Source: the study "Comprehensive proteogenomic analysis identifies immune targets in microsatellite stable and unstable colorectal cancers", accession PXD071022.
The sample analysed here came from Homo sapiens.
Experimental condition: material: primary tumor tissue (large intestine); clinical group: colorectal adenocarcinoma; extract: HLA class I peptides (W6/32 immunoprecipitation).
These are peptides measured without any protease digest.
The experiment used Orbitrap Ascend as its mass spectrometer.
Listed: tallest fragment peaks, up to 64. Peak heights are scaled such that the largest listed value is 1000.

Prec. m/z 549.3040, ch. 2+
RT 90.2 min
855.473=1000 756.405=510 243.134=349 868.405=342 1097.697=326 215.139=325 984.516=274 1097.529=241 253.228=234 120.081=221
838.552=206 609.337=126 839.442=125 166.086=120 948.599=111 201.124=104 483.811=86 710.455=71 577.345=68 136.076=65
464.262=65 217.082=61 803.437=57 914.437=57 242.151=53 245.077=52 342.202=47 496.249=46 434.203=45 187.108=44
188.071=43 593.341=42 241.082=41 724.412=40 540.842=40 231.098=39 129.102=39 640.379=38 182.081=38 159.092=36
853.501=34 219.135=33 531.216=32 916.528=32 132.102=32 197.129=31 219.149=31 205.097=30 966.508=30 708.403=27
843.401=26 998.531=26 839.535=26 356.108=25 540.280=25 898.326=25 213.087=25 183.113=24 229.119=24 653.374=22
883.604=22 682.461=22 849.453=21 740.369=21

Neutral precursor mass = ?
Mass (neutral) 1096.593 Da, computed as (m/z − 1.00728) × 2.

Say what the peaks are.
imm F at 120.08, y1 at 166.09, EV-CO internal at 201.12, a2 at 215.14, EV internal at 229.12, b2 at 243.13, b3 at 342.20, y4 at 496.25, y5 at 609.34, y6 at 756.41, y7 at 855.47, y8-H2O at 966.51, y8 at 984.52

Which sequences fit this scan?
IEVFIRSSF (99%)

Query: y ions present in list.
y1, y4, y5, y6, y7 and y8.

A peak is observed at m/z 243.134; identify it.
m/z 243.134 corresponds to b2, i.e. the first 2 residues (IE), charge 1+.

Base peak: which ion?
m/z 855.473: y7, the last 7 residues (VFIRSSF), charge 1+.